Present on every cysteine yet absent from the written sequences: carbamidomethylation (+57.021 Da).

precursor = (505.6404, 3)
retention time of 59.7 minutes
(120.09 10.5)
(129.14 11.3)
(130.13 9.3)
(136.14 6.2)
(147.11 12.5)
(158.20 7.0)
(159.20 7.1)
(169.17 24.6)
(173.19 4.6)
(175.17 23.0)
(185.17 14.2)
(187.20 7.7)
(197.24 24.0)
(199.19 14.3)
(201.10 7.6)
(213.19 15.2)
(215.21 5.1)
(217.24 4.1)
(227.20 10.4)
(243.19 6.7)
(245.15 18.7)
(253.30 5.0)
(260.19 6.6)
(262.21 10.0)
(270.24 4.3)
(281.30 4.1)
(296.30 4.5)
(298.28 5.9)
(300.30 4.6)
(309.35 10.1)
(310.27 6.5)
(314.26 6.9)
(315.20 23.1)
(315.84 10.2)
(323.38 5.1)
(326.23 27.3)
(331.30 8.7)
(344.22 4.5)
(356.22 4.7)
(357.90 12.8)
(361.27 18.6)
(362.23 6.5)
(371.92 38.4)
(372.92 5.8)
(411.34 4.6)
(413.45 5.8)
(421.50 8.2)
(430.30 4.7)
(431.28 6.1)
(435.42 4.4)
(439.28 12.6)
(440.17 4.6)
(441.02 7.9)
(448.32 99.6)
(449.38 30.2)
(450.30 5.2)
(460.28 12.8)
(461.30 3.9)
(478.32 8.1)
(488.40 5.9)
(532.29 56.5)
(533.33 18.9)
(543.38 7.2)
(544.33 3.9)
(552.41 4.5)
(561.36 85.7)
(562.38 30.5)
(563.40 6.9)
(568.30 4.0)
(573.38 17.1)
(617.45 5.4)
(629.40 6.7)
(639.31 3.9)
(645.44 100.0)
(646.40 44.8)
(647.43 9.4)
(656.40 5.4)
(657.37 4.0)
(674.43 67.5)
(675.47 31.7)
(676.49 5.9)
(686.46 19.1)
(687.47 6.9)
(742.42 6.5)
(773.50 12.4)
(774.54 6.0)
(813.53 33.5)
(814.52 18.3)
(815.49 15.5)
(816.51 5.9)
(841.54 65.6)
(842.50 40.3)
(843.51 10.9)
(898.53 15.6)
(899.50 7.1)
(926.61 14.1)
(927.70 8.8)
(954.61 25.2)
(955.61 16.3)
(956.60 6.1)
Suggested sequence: LRFDLPVLLSVSR
Estimated confidence: near certain
Runners-up: none found
Formula: C70H119N19O18 | Theoretical neutral mass: 1513.8980 Da | Error: +0.9 ppm | Bonds covered: 10 of 12 | Species: Escherichia coli | Measured neutral mass: 1513.899 Da | Order not fixed by the main ion series: L1-R2, F3-D4
Peak assignments: 120.09 (imm(F)), 175.17 (y1), 245.15 (y2-NH3), 262.21 (y2), 270.24 (b2), 344.22 (y3-NH3), 361.27 (y3), 362.23 (y3 isotope), 371.92 (b6^2), 421.50 (b7^2), 430.30 (y4-H2O), 431.28 (y4-NH3), 448.32 (y4), 449.38 (y4 isotope), 532.29 (b4), 533.33 (b4 isotope), 543.38 (y5-H2O), 561.36 (y5), 562.38 (y5 isotope), 645.44 (b5), 646.40 (b5 isotope), 674.43 (y6), 675.47 (y6 isotope), 742.42 (b6), 773.50 (y7), 774.54 (y7 isotope), 841.54 (b7), 842.50 (b7 isotope), 954.61 (b8), 955.61 (b8 isotope)

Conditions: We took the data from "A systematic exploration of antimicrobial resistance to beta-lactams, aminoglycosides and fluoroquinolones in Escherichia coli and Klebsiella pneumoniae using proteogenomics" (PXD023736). The sample was sourced from Escherichia coli. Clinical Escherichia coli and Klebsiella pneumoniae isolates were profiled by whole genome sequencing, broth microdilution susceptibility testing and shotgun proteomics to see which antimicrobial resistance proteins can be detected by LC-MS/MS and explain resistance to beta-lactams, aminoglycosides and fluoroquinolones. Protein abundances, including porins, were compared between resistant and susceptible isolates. Sample conditions: material: cell pellet; medium: Mueller-Hinton II broth; time: overnight culture. enzyme=trypsin. Spectra from Orbitrap Fusion Lumos, fragmentation method HCD. The fragment scans are low resolution (about ±0.5 m/z).